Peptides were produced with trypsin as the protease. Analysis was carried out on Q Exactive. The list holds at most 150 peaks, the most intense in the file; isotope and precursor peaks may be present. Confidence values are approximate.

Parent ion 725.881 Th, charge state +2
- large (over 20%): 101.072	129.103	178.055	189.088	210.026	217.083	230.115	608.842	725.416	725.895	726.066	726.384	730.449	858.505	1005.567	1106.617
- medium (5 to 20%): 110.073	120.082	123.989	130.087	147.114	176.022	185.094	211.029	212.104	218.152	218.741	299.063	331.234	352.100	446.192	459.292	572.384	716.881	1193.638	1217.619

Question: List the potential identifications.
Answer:
1. SEQTFQSAIQLAK (confidence 0.99)

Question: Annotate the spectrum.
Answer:
y1	147.114
y2	218.152
y3	331.234
y4	459.292
y5	572.384
y7	730.449
y8	858.505
y9	1005.567
y10	1106.617
b2	217.083
b4	446.192
y1-18	129.103
y1-17	130.087
y11-18^2	608.842
a2	189.088
precursor-18^2	716.881
QT-18 internal	212.104
QT internal	230.115
imm. Q	101.072
imm. F	120.082